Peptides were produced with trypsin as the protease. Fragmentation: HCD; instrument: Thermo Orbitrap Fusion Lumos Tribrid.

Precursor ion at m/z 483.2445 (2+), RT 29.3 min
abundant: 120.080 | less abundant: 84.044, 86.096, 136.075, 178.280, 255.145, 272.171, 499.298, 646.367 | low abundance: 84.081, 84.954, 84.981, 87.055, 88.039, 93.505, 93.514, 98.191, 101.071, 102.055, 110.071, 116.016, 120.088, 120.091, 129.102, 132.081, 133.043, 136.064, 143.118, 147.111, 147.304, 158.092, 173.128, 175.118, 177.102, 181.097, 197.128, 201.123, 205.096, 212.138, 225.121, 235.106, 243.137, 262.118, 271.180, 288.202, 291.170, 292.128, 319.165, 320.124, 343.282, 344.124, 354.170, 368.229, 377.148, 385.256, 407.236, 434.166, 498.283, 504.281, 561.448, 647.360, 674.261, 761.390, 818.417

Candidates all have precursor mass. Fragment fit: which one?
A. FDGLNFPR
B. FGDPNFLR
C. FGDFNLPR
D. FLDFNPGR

C, namely FGDFNLPR. Matched b and y ion counts: 5 for A, 7 for B, 9 for C and 2 for D.

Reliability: very high, 99%
Assignments: 175.118 -> y1; 272.171 -> y2; 385.256 -> y3; 499.298 -> y4; 646.367 -> y5; 761.390 -> y6; 818.417 -> y7; 205.096 -> b2; 320.124 -> b3; 158.092 -> y1-17; 255.145 -> y2-17; 368.229 -> y3-17; 177.102 -> a2; 292.128 -> a3; 262.118 -> internal-FN; 434.166 -> internal-GDFN; 86.096 -> imm L/I; 87.055 -> imm N; 88.039 -> imm D; 120.080 -> imm F